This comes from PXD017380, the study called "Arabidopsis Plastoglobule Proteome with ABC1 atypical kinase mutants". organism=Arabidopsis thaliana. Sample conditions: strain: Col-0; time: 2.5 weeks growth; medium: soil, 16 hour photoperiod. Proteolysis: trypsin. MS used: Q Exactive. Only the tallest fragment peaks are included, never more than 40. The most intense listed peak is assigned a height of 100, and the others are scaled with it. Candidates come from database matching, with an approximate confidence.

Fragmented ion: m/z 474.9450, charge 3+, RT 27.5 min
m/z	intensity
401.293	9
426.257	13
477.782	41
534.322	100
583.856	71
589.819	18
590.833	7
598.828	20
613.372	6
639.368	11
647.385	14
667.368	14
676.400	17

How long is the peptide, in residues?
It contains 13 residues.

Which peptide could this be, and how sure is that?
AGQVLANRPDIIR
Probability correct: 0.99
Not ruled out: none

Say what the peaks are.
534.32 y9++, 583.86 y10++, 477.78 y8++, 676.40 y12++, 639.37 y11-NH3++, 401.29 y3+, 613.37 y5+

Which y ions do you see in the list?
y3, y5, y8, y9, y10 and y12.

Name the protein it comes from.
Protein ACTIVITY OF BC1 COMPLEX KINASE 1, chloroplastic (ABC1K1, Q8RWG1), residues 184 to 196; the same sequence is also encoded elsewhere (other genes: 2).

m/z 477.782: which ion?
m/z 477.782 corresponds to y8++, i.e. the last 8 residues (ANRPDIIR), charge 2+.